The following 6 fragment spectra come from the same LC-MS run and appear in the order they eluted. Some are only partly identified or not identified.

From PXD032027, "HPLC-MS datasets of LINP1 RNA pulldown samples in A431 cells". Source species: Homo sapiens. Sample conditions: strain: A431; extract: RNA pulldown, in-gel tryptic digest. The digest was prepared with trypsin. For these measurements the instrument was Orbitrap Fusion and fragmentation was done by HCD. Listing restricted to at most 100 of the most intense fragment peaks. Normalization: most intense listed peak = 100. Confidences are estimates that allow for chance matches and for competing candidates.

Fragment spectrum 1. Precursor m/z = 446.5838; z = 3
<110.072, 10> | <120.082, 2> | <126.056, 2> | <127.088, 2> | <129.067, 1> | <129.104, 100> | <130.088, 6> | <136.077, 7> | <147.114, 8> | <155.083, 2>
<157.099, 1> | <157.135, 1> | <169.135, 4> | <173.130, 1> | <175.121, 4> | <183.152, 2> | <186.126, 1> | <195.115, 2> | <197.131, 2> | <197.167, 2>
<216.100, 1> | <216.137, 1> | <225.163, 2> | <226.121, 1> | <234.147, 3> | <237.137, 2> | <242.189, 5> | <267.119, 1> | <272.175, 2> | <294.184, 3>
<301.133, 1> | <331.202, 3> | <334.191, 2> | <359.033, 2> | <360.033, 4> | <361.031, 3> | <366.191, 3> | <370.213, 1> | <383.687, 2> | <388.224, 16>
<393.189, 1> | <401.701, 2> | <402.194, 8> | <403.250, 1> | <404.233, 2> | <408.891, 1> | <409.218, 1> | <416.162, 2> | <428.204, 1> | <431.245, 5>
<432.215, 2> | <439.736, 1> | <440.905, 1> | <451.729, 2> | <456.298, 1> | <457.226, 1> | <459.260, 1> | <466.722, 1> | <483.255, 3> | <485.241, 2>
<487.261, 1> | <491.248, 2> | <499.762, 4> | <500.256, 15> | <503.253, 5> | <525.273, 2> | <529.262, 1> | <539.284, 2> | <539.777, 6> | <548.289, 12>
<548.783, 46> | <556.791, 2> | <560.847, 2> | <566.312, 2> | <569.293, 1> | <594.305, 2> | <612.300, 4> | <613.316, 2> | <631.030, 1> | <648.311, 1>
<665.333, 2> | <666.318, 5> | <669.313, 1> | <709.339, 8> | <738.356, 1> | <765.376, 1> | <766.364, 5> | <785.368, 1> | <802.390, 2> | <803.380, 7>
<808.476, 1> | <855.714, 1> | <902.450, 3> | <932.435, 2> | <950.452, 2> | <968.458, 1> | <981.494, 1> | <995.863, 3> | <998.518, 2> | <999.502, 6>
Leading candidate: LKPPVHYN[Deamidated]GPSK (high, 99%)
Calculated monoisotopic mass: 1336.7139 Da; Bond coverage: 11 of 11; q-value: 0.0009
Assignments: 110.07 [immonium H]; 127.09 [int. GP-28]; 129.10 [y1-18]; 130.09 [y1-17]; 136.08 [immonium Y]; 147.11 [y1]; 155.08 [int. GP]; 157.10 [y3-18^2]; 169.14 [int. PV-28]; 195.12 [int. PP]; 197.13 [int. PV]; 216.14 [y2-18]; 225.16 [b2-17]; 234.15 [y2]; 237.14 [int. VH]; 242.19 [b2]; 294.18 [int. PPV]; 301.13 [int. HY]; 331.20 [y3]; 334.19 [int. PVH]; 366.19 [y10^3]; 370.21 [y4-18]; 388.22 [y4]; 393.19 [y7-18^2]; 402.19 [y7^2]; 408.89 [y11^3]; 416.16 [int. HYN[Deamidated]]; 431.25 [int. PPVH]; 440.91 [prec-17^3]; 451.73 [y8^2]; 485.24 [y5-18]; 491.25 [y9-18^2]; 500.26 [y9^2]; 503.25 [y5]; 539.78 [y10-18^2]; 548.78 [y10^2]; 648.31 [y6-18]; 666.32 [y6]; 669.31 [int. PVHYN[Deamidated]G]; 709.34 [int. PPVHYN[Deamidated]]; 785.37 [y7-18]; 803.38 [y7]; 902.45 [y8]; 981.49 [y9-18]; 999.50 [y9]

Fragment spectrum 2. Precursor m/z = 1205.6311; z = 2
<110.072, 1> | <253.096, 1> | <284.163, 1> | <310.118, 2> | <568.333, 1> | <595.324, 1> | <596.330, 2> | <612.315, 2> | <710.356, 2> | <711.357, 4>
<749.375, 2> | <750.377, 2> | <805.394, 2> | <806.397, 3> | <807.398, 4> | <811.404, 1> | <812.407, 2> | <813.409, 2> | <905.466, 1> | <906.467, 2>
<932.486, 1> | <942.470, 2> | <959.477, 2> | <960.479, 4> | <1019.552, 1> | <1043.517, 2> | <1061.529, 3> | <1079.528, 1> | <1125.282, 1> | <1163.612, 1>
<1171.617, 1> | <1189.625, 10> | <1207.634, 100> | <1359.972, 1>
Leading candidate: not identified

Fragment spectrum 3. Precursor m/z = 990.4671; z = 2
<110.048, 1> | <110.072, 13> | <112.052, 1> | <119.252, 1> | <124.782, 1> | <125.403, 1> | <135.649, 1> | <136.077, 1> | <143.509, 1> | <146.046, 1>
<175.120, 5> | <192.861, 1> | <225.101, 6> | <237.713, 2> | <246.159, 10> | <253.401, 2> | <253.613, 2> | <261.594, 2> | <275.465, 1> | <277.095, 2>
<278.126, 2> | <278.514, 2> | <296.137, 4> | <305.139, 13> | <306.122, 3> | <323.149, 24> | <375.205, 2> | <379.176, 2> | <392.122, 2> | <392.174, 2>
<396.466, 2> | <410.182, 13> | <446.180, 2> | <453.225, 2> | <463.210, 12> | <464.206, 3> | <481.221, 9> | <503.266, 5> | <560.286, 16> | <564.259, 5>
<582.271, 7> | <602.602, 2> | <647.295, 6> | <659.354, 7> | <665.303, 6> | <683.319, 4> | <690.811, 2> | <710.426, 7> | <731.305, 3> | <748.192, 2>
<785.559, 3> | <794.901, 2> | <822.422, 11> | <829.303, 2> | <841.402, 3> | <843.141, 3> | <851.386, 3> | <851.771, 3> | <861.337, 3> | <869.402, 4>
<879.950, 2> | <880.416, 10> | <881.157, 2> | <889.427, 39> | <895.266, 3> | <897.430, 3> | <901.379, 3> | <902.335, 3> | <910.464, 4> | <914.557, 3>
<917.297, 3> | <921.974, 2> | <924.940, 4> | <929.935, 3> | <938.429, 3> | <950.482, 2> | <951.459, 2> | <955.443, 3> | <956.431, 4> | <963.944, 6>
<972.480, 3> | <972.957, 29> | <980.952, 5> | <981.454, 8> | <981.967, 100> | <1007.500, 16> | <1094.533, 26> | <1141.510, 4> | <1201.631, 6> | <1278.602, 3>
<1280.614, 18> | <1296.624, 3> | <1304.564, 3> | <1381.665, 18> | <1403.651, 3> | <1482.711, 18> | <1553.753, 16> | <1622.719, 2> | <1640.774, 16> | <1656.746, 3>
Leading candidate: unidentified

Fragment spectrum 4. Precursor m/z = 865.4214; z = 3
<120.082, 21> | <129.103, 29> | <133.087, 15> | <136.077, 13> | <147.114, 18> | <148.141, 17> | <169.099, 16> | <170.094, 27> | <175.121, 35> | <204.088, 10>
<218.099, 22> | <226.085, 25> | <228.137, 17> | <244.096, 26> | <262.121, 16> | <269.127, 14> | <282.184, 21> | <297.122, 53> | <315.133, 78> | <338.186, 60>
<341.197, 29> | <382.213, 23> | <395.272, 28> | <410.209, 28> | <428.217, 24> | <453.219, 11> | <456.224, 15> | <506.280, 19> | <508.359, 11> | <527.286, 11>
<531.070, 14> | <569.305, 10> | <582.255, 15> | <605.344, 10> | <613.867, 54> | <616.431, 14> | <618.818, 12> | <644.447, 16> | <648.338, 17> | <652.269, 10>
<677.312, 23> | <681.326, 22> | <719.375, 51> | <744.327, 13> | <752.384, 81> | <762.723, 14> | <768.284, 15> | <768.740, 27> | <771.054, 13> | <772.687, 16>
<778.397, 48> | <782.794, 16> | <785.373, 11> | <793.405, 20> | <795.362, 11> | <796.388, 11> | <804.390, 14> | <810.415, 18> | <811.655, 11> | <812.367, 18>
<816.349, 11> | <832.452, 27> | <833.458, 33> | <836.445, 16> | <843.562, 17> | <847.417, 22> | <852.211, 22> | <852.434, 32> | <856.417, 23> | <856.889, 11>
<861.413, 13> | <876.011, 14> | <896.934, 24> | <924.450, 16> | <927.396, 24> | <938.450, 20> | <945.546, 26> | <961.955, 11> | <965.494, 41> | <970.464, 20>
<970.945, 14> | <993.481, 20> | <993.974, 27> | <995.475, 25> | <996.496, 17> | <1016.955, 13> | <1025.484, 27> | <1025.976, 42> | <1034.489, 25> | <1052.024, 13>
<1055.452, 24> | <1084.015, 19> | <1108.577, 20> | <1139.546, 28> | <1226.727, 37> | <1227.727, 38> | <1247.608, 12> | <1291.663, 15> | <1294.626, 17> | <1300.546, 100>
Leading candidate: ENALVQM[Oxidation]ADGNQAQLAMSHLN[Deamidated]GHK (high, 99%)
Calculated monoisotopic mass: 2593.2013 Da; Bond coverage: 15 of 23; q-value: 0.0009
Assignments: 129.10 [y1-18]; 147.11 [y1]; 226.09 [b2-18]; 244.10 [b2]; 297.12 [b3-18]; 315.13 [b3]; 338.19 [int. SHL]; 341.20 [y3]; 410.21 [b4-18]; 428.22 [b4]; 456.22 [y4]; 527.29 [b5]; 569.31 [y5]; 618.82 [y11^2]; 793.41 [y7]; 861.41 [y16^2]; 896.93 [y17^2]; 924.45 [y8]; 995.48 [y9]; 1025.48 [y19-18^2]; 1025.98 [y19-17^2]; 1034.49 [y19^2]; 1052.02 [y20-64^2]; 1084.02 [y20^2]; 1108.58 [y10]

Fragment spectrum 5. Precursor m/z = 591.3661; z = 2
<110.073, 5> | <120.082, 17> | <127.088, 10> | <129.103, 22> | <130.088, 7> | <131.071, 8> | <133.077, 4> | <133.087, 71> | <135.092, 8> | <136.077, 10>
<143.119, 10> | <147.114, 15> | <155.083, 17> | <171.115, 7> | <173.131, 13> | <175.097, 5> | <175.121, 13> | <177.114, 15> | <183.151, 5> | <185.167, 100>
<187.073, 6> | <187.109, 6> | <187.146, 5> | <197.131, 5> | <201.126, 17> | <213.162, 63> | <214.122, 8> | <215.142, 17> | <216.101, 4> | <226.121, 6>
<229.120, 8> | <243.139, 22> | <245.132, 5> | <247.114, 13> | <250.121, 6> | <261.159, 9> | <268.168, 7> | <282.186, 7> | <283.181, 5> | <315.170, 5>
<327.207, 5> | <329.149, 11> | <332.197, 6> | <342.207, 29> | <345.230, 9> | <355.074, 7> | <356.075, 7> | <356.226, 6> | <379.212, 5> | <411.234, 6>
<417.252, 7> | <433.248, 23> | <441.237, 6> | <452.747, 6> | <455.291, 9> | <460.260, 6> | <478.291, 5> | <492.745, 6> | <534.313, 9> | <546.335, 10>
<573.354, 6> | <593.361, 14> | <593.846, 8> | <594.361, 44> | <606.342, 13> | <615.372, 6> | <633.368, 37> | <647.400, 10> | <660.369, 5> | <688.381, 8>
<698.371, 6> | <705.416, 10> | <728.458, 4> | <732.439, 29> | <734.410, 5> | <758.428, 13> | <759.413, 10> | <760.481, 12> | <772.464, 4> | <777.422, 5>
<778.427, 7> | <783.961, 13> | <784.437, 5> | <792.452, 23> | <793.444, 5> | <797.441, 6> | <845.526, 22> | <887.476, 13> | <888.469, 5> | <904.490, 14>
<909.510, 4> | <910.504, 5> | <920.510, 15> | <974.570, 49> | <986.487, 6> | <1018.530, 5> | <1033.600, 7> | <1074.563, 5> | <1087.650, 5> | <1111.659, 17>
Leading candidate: LILDHISKNK at M+1 (very low, 30%)
Assignments: 110.07 [immonium H]; 129.10 [y1-18]; 130.09 [y1-17]; 147.11 [y1]; 261.16 [y2]; 455.29 [b4]; 534.31 [y9^2]; 705.42 [b6]; 792.45 [b7]

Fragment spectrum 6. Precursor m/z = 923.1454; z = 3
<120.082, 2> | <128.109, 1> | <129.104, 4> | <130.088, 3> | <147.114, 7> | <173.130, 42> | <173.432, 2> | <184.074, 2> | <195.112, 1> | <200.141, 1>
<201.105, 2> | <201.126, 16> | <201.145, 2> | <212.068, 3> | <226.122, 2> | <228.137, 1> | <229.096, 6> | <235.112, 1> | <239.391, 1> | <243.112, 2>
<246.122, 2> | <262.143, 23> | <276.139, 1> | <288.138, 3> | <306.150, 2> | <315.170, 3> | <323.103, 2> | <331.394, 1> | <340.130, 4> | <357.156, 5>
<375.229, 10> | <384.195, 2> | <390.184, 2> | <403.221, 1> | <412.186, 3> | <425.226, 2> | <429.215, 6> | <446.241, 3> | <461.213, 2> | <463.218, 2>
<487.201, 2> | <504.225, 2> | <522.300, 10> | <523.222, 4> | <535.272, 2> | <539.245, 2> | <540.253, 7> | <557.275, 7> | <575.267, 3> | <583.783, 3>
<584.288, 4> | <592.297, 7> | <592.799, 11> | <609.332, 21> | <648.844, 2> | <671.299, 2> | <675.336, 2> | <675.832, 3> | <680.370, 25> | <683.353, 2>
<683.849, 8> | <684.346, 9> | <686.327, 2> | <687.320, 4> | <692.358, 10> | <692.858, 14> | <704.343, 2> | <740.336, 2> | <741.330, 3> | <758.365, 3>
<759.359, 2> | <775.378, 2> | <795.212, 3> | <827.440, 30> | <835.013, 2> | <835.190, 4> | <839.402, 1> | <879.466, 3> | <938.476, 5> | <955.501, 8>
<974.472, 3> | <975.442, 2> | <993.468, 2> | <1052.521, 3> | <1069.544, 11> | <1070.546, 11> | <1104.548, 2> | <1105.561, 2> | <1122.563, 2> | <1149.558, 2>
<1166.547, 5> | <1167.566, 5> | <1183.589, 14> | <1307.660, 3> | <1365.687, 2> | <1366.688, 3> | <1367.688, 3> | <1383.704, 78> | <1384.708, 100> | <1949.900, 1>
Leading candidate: LSGSSPFSSAFNSLSLDKESGLLM[Oxidation]FK at M+2 (low, 60%)
Assignments: 120.08 [immonium F]; 130.09 [y1-17]; 147.11 [y1]; 173.13 [a2]; 201.13 [b2]; 583.78 [y10-17^2]; 584.29 [y10-17^2+i]; 592.30 [y10^2]; 592.80 [y10^2+i]; 648.84 [y11^2]; 683.35 [y12-18^2]; 683.85 [y12-17^2]; 684.35 [y12-17^2+i]; 692.36 [y12^2]; 692.86 [y12^2+i]; 1166.55 [y10-17]; 1167.57 [y21^2]; 1183.59 [y10]; 1365.69 [y12-18]; 1366.69 [y12-17]; 1367.69 [y12-17+i]; 1383.70 [y12]; 1384.71 [y12+i]